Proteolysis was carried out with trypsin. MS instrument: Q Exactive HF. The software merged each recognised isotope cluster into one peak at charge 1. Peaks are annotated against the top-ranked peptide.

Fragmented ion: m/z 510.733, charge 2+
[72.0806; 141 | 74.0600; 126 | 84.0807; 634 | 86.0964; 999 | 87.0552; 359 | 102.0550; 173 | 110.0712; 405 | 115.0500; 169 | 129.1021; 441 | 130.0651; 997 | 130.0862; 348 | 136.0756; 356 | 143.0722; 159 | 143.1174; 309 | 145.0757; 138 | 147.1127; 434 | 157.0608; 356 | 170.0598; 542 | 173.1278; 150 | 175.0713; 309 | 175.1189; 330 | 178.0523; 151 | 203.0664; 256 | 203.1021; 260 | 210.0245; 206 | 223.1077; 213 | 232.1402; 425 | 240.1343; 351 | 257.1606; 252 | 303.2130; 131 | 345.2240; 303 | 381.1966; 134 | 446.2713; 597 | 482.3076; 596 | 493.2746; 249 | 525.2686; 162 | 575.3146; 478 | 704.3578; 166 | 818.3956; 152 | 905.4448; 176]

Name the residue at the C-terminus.
R (arginine).

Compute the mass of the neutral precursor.
1019.451 Da, found by subtracting 1.00728 from the m/z and multiplying the difference by 2.

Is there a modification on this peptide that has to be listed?
None to report.

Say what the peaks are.
175.1189: y1, 232.1402: y2, 345.2240: y3, 446.2713: y4, 575.3146: y5, 704.3578: y6, 818.3956: y7, 203.0664: b2, 175.0713: a2, 74.0600: imm T, 86.0964: imm L/I, 87.0552: imm N, 102.0550: imm E

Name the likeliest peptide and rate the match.
#1 SDNEETLGR | 0.99

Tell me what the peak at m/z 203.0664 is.
The peak at m/z 203.0664 belongs to b2, i.e. the first 2 residues (SD), charge 1+.

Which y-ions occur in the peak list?
y1, y2, y3, y4, y5, y6 and y7.

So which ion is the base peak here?
The peak at m/z 86.0964 is the ion imm L/I, which here means the immonium ion of leucine or isoleucine.